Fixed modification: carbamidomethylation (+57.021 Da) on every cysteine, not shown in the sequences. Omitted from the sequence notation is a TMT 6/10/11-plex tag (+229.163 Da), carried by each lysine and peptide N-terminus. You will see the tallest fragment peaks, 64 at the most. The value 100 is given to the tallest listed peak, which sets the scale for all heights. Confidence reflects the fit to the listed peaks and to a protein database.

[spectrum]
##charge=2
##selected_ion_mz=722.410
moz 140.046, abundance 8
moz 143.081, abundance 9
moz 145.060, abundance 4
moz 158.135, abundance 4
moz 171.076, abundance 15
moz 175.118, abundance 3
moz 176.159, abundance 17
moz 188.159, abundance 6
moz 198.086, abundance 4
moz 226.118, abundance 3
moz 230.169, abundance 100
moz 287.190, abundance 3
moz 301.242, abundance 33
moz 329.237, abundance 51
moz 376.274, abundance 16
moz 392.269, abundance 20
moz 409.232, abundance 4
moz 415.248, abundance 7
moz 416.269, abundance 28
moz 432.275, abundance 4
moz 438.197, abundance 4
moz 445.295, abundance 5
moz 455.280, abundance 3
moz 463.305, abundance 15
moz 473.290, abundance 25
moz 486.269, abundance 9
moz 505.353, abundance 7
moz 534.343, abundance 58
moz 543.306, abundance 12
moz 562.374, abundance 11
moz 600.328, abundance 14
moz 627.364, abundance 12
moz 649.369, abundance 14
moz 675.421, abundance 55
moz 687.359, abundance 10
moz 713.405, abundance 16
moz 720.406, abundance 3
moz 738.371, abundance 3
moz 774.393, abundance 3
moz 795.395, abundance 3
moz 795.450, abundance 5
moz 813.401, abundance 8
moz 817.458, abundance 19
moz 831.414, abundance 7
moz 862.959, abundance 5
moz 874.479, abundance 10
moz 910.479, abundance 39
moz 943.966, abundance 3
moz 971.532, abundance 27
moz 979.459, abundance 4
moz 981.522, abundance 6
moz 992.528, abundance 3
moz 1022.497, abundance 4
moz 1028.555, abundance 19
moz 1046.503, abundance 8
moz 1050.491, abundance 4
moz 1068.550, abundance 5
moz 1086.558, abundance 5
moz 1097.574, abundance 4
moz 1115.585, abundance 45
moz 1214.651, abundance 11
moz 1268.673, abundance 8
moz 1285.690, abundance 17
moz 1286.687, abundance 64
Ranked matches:
1. VSGPGPADASK, 99%
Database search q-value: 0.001
Neutral mass: 1442.805 Da
Order not shown by the fragments: none
Peak identities: {"376.27": "y1", "463.31": "y2", "534.34": "y3", "649.37": "y4", "720.41": "y5", "817.46": "y6", "409.23": "y6(2+)", "874.48": "y7", "971.53": "y8", "486.27": "y8(2+)", "1028.56": "y9", "1115.59": "y10", "329.24": "b1", "416.27": "b2", "473.29": "b3", "627.36": "b5", "795.45": "b7", "910.48": "b8", "981.52": "b9", "1068.55": "b10", "1097.57": "y10-H2O", "455.28": "b3-H2O", "301.24": "a1", "445.30": "a3", "713.41": "parent-H2O(2+)", "145.06": "internal SG", "226.12": "internal GPA", "438.20": "internal PGPAD", "230.17": "whole tag"}

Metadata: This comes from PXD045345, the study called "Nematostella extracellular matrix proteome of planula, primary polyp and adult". Sample organism: Nematostella vectensis. The sample: material: decellularized mesoglea (extracellular matrix). Protease for the digest: trypsin. Recorded on Q Exactive.